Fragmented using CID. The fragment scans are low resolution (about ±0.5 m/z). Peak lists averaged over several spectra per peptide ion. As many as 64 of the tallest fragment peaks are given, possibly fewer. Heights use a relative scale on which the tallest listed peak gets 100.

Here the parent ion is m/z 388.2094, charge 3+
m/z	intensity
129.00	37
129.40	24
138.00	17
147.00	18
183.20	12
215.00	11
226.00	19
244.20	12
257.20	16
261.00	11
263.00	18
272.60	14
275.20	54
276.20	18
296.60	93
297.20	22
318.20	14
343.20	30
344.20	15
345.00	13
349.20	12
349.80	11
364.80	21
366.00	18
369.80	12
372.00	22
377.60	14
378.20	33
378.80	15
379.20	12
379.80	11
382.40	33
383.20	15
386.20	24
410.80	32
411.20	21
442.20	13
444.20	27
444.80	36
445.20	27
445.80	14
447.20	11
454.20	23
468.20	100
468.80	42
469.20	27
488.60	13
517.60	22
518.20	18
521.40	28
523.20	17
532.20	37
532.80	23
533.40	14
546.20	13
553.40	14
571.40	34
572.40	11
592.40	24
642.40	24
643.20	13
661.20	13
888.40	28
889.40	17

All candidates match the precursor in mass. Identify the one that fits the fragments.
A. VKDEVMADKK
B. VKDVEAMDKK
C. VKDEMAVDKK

Answer: B
Tally of matched b and y ions: 12 for A, 16 for B and 9 for C.

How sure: high
Labelled peaks: 275.20 (y2), 521.40 (y4), 592.40 (y5), 296.60 (y5^2), 410.80 (y7^2), 468.20 (y8^2), 532.20 (y9^2), 343.20 (b3), 571.40 (b5), 642.40 (b6), 888.40 (b8), 444.80 (b8^2), 257.20 (y2-H2O), 378.20 (b7-H2O^2), 382.40 (prec-H2O^3), 572.40 (b5 iso1), 889.40 (b8 iso1)